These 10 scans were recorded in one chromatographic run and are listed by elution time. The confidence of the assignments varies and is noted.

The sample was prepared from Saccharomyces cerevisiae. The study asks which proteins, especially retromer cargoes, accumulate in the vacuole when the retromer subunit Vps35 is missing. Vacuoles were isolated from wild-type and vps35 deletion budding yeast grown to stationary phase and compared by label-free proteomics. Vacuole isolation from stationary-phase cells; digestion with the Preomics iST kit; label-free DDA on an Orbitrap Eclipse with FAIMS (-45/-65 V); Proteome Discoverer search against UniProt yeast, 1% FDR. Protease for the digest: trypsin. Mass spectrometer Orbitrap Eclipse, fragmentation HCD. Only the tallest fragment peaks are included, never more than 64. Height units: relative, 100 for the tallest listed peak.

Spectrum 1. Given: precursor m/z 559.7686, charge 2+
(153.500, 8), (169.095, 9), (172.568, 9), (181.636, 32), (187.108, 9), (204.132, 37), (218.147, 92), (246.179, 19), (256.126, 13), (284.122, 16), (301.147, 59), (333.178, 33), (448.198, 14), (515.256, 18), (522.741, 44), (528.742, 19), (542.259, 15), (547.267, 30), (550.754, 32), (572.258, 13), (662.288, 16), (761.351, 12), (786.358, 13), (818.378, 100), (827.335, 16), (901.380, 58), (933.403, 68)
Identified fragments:
218.147 → y(2) +AK
448.198 → y(4) +DD
547.267 → y(5) +V
662.288 → y(6) +D
761.351 → y(7) +V
818.378 → y(8) +G
301.147 → b(2) +K[+58.0055]N
572.258 → b(5) +GVD
786.358 → b(7) +VD
901.380 → b(8) +D
284.122 → b(2)-NH3
550.754 → prec-H2O²⁺
Putative peptide: K[+58.0055]NGVDVDDAK (moderate, 75%); alternatively anything else (very low, 25%)

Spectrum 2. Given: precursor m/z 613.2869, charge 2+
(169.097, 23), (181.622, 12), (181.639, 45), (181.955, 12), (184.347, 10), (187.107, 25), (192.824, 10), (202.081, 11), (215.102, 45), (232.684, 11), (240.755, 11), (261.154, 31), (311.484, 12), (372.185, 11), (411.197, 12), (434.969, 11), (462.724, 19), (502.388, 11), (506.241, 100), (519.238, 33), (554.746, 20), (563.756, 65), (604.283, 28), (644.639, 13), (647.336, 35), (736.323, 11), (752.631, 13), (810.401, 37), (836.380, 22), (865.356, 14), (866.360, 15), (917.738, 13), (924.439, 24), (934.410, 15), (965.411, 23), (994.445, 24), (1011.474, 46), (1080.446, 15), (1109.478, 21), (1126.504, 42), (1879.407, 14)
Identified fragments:
261.154 → y(2) +NK
519.238 → y(4) +EE
647.336 → y(5) +K
810.401 → y(6) +Y
924.439 → y(7) +N
462.724 → y(7)²⁺
1011.474 → y(8) +S
506.241 → y(8)²⁺
1126.504 → y(9) +D
563.756 → y(9)²⁺
215.102 → b(2) +VD
836.380 → b(7)
965.411 → b(8) +E
372.185 → y(3)-H2O
994.445 → y(8)-NH3
1109.478 → y(9)-NH3
554.746 → y(9)-H2O²⁺
187.107 → a(2)
604.283 → prec-H2O²⁺
202.081 → internal-SN
Putative peptide: VDSNYKEENK (very high, 99%)
Theoretical neutral mass: 1224.5622 Da
Matched intensity: 68%
Cleavages seen: 8 of 9
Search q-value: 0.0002

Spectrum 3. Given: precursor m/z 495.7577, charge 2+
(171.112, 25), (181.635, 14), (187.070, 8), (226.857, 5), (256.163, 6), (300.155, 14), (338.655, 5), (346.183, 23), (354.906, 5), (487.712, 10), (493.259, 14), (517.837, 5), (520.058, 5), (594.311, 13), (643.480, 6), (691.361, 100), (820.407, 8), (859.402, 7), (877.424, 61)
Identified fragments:
493.259 → y(5)
594.311 → y(6) +T
691.361 → y(7) +P
346.183 → y(7)²⁺
820.407 → y(8) +E
877.424 → y(9) +G
171.112 → b(2) +IG
300.155 → b(3) +E
187.070 → internal-GE
Putative peptide: IGEPTGTSTK (very high, 99%)
Theoretical neutral mass: 989.5029 Da
Matched intensity: 79%
Cleavages seen: 5 of 9
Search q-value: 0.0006

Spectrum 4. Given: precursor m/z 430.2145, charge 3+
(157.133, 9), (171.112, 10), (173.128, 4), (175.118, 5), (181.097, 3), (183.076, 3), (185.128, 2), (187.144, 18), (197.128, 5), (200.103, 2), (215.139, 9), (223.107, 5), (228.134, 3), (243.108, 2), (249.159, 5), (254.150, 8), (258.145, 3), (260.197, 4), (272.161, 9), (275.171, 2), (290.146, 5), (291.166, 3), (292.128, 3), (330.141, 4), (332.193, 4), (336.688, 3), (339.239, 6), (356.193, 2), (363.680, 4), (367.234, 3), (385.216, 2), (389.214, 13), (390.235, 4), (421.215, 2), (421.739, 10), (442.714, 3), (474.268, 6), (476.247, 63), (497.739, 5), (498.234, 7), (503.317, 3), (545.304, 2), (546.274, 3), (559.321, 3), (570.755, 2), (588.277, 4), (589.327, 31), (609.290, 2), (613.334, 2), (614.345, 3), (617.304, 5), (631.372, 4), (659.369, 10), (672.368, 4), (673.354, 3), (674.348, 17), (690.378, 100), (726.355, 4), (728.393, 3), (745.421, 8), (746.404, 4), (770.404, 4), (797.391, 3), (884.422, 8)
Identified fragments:
175.118 → y(1) +R
290.146 → y(2) +N[+0.9840]
474.268 → y(4) +AI
726.355 → y(6) +HD
363.680 → y(6)²⁺
797.391 → y(7) +A
884.422 → y(8) +S
442.714 → y(8)²⁺
588.277 → y(10)²⁺ +YQ
497.739 → y(9)-H2O²⁺
498.234 → y(9)-NH3²⁺
249.159 → a(2)
Putative peptide: IYQSAHDAIN[+0.9840]R (moderate, 80%); alternatively anything else (very low, 20%)

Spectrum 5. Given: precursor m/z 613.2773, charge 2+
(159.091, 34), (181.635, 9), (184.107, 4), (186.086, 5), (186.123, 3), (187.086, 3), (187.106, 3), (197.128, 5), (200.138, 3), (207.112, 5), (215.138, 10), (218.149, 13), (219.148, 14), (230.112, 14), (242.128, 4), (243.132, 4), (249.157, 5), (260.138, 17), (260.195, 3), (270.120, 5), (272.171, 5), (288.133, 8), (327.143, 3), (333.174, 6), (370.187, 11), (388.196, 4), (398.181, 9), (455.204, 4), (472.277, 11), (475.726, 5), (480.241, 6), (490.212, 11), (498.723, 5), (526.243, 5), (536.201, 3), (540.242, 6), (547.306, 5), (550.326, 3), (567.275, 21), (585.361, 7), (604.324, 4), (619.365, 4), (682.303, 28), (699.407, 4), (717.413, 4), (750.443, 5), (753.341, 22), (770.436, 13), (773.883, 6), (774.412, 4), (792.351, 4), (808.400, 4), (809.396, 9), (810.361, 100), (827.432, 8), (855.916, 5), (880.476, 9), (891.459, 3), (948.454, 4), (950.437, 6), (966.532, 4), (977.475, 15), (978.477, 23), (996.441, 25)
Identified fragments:
218.149 → y(2) +AK
333.174 → y(3) +D
480.241 → y(4) +F
567.275 → y(5) +S
682.303 → y(6) +N[+0.9840]
753.341 → y(7) +A
810.361 → y(8) +G
996.441 → y(9) +W
498.723 → y(9)²⁺
230.112 → b(3) +GAT
200.138 → y(2)-H2O
792.351 → y(8)-H2O
490.212 → y(9)-NH3²⁺
540.242 → y(10)-H2O²⁺
398.181 → b(4)-H2O
455.204 → b(5)-H2O
526.243 → b(6)-H2O
260.138 → internal-TW-CO
270.120 → internal-TW-H2O
288.133 → internal-TW
159.091 → immonium W
Putative peptide: GATWGAN[+0.9840]SFDAK (very high, 99%)
Theoretical neutral mass: 1224.5411 Da
Matched intensity: 56%
Cleavages seen: 8 of 11
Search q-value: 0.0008

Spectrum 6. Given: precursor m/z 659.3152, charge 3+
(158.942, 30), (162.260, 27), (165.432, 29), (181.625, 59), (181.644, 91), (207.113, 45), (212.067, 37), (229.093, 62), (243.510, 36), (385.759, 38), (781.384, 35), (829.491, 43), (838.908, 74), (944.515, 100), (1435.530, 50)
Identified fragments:
829.491 → y(7)
944.515 → y(8) +D
838.908 → y(15)²⁺
229.093 → b(2) +NN
212.067 → b(2)-NH3
Putative peptide: NNADSSSNEIDLHGLYVK (high, 90%)
Theoretical neutral mass: 1974.9283 Da
Matched intensity: 42%
Cleavages seen: 4 of 17
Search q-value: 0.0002

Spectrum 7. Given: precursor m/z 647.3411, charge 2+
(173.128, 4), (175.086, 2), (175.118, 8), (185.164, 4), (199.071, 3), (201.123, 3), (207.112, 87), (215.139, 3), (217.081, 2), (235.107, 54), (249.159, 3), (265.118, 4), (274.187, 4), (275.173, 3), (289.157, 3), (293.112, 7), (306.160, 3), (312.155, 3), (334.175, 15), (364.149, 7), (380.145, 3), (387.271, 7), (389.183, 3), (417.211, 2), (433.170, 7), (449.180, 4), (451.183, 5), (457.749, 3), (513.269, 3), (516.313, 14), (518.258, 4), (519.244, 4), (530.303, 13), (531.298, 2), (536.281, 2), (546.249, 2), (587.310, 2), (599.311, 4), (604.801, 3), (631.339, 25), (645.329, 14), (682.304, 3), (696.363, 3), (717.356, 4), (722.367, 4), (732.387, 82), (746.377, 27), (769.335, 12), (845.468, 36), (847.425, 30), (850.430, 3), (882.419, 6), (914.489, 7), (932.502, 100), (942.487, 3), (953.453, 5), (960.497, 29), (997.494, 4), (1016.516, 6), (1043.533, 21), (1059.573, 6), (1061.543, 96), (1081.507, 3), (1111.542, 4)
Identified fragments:
175.118 → y(1) +R
289.157 → y(3) +GG
530.303 → y(6) +GAI
645.329 → y(7) +N[+0.9840]
746.377 → y(8) +T
847.425 → y(9) +T
1059.573 → y(11) +VL
235.107 → b(2) +SF
334.175 → b(3) +V
631.339 → b(6)-H2O
207.112 → a(2)
Putative peptide: SFVLTTN[+0.9840]GAIGGR (very high, 99%)
Theoretical neutral mass: 1292.6725 Da
Matched intensity: 33%
Cleavages seen: 8 of 12
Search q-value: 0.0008

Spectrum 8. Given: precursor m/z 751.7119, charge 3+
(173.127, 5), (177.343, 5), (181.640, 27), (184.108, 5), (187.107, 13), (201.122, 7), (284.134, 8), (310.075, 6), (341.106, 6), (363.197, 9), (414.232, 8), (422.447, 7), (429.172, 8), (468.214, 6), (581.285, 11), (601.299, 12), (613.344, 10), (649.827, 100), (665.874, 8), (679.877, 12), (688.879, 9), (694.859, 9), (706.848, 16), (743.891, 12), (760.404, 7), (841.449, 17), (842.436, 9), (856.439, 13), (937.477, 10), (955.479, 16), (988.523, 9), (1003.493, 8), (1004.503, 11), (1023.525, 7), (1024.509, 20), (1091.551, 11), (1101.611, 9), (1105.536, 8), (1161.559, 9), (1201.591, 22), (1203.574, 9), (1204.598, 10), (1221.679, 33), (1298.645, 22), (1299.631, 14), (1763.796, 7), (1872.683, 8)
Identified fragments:
363.197 → y(3) +TSR
613.344 → y(5) +HI
760.404 → y(6) +F
1003.493 → y(9) +GAD
1201.591 → y(11) +PT
601.299 → y(11)²⁺
1298.645 → y(12) +P
649.827 → y(12)²⁺
706.848 → y(13)²⁺ +N
856.439 → y(15)²⁺ +K[+58.0055]I
429.172 → b(5)
955.479 → b(9)
1004.503 → y(18)-NH3²⁺
341.106 → b(4)-NH3
937.477 → b(9)-H2O
414.232 → internal-K[+58.0055]IN
Putative peptide: GGNEAIK[+58.0055]INPPTGADFHITSR (low, 40%); alternatively anything else (low, 60%)

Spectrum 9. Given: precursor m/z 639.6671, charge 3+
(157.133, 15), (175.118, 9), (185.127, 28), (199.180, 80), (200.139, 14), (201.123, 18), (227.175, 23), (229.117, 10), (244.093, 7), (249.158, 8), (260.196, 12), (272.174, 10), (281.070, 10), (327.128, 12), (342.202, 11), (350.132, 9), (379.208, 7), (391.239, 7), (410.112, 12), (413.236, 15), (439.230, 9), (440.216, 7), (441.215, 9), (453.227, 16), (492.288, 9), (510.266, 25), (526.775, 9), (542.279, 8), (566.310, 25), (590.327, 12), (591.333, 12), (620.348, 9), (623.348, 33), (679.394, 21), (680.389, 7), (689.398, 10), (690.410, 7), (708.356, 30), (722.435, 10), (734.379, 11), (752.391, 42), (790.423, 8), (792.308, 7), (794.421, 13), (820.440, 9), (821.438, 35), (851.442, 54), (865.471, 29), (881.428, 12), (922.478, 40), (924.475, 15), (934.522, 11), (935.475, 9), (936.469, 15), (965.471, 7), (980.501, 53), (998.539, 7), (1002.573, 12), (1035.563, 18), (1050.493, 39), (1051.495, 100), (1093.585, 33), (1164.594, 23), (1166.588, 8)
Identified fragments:
175.118 → y(1) +R
453.227 → y(3) +FM
566.310 → y(4) +L
679.394 → y(5) +L
794.421 → y(6) +D
851.442 → y(7) +G
922.478 → y(8) +A
1035.563 → y(9) +L
379.208 → b(3) +LQH
492.288 → b(4) +I
620.348 → b(5) +Q
881.428 → b(7) +TC[+57.0215]
441.215 → b(7)²⁺
244.093 → internal-AGD
342.202 → internal-DLL
Putative peptide: LQHIQTC[+57.0215]LAGDLLFMR with an M+1 precursor (very high, 99%)
Theoretical neutral mass: 1914.9808 Da
Matched intensity: 22%
Cleavages seen: 11 of 15
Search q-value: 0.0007

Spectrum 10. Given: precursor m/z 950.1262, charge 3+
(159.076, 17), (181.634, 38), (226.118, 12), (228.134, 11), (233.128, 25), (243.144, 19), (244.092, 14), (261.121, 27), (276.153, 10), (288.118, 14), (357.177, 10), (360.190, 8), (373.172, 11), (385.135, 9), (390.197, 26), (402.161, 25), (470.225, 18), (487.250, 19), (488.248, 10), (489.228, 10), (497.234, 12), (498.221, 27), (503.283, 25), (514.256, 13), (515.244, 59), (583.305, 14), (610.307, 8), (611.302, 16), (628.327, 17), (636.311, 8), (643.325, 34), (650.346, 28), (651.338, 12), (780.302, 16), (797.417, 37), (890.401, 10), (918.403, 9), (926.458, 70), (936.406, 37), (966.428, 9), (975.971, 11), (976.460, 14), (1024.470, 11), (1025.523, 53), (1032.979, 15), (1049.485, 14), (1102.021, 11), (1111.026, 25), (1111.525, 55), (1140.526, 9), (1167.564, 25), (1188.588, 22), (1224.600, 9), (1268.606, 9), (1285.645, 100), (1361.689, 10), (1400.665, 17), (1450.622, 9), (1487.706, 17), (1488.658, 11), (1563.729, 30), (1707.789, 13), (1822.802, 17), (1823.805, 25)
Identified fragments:
276.153 → y(2) +EK
390.197 → y(3) +N
503.283 → y(4) +L
650.346 → y(5) +F
797.417 → y(6) +F
926.458 → y(7) +E
1025.523 → y(8) +V
1188.588 → y(9) +Y
1285.645 → y(10) +P
643.325 → y(10)²⁺
1400.665 → y(11) +D
1487.706 → y(12) +S
1707.789 → y(14) +GY
1822.802 → y(15) +N[+0.9840]
1032.979 → y(17)²⁺ +NK
1111.026 → y(19)²⁺ +GV
1167.564 → y(20)²⁺ +I
159.076 → b(2) +SA
288.118 → b(3) +E
402.161 → b(4) +N
515.244 → b(5) +L
628.327 → b(6) +I
1563.729 → b(15)
373.172 → y(3)-NH3
1268.606 → y(10)-NH3
1024.470 → y(17)-NH3²⁺
1102.021 → y(19)-H2O²⁺
385.135 → b(4)-NH3
497.234 → b(5)-H2O
498.221 → b(5)-NH3
611.302 → b(6)-NH3
487.250 → a(5)
228.134 → internal-NL
233.128 → internal-PY-CO
243.144 → internal-NK
244.092 → internal-EN
261.121 → internal-PY
357.177 → internal-ENL
360.190 → internal-PYV
1111.525 → y(19)²⁺ 13C
1823.805 → y(15) 13C
Putative peptide: SAENLIGVNKN[+0.9840]GYSDPYVEFFLNEK (high, 95%)
Theoretical neutral mass: 2847.3603 Da
Matched intensity: 77%
Cleavages seen: 19 of 24
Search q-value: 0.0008